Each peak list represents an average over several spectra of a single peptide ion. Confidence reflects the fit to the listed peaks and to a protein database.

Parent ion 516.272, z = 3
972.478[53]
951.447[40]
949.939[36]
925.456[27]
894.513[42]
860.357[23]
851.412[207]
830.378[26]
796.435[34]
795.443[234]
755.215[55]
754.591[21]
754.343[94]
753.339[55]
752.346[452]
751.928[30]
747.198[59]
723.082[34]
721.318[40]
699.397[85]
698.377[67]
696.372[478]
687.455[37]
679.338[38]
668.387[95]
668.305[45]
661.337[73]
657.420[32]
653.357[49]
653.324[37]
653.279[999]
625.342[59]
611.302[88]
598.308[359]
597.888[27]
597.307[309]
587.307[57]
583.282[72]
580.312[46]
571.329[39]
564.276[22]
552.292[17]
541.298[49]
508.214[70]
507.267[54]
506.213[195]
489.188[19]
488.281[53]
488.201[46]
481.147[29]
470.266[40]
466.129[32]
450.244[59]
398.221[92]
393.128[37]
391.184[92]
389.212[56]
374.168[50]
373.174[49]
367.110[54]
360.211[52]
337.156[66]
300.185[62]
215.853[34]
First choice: AHQLFVVVFDTDR - near certain, 99%
PTMs: none
Formula: C71H107N19O20
Calculated mass: 1545.7940 Da
Explained intensity: 63%
Cleavages seen: 8 of 12
Residues the ladder does not order: A1-Q3, T11-R13
Marked peaks: y5 (653.279); b6 (696.372); y6 (752.346); b5 (597.307); b7 (795.443); y7 (851.412); y4 (506.213); a6 (668.387); b7^2 (398.221); y3 (391.184); y11-NH3^2 (661.337); b3 (337.156); b4 (450.244); b7-H2O^2 (389.212); y6 13C (753.339); int QLFV (488.281); y3-H2O (373.174); y4-H2O (488.201); b8 (894.513); b6-NH3 (679.338); b7 13C (796.435); y4-NH3 (489.188)

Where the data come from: Source species: Zea mays. These are CID spectra.